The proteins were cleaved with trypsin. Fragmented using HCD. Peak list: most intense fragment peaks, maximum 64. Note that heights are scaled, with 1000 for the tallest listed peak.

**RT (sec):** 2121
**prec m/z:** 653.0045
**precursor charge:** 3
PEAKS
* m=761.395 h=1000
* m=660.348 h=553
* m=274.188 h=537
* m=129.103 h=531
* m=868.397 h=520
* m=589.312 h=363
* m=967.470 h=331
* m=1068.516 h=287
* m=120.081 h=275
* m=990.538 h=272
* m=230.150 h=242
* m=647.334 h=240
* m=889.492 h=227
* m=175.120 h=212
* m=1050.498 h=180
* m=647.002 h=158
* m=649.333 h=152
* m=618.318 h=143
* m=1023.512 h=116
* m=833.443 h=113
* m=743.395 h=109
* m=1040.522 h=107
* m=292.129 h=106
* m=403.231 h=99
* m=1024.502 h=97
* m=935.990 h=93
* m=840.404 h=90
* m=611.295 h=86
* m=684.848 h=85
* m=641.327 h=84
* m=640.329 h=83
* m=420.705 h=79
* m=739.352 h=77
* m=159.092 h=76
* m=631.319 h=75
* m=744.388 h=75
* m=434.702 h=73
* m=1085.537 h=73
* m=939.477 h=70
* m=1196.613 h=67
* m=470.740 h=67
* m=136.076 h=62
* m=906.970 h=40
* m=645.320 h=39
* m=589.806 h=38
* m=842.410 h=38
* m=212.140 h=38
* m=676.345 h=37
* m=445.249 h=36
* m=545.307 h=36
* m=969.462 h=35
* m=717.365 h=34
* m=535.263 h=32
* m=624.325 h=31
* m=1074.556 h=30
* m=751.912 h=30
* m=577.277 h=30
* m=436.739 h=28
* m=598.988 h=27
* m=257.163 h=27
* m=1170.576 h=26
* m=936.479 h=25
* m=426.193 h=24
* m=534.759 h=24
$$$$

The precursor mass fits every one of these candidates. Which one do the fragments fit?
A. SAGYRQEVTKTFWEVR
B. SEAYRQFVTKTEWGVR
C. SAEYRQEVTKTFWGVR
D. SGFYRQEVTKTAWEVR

Option D. Count the b and y ions that match: 7 for A, 3 for B, 4 for C and 25 for D.

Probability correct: 99%
Annotation: y1 175.120 | y2 274.188 | y3 403.231 | y4 589.312 | y5 660.348 | y6 761.395 | y7 889.492 | y7 2+ 445.249 | y8 990.538 | y9 2+ 545.307 | y12 2+ 751.912 | y13 2+ 833.443 | y14 2+ 906.970 | b3 292.129 | b5 611.295 | b6 739.352 | b7 868.397 | b7 2+ 434.702 | b8 967.470 | b9 1068.516 | b9 2+ 534.759 | b10 1196.613 | b11 2+ 649.333 | b12 2+ 684.848 | b14 2+ 842.410 | y2-NH3 257.163 | y6-H2O 743.395 | y7-NH3 2+ 436.739 | b7-NH3 2+ 426.193 | b9-H2O 1050.498 | b10-H2O 2+ 589.806 | b11-H2O 2+ 640.329 | b12-NH3 2+ 676.345 | a7 840.404 | a8 939.477 | a9 1040.522 | parent-H2O 3+ 647.002 | parent-NH3 3+ 647.334 | int(TK-H2O) 212.140 | int(TK) 230.150 | int(YRQE) 577.277 | imm. F 120.081 | imm. Y 136.076 | imm. W 159.092 | b9 2+ M+1 535.263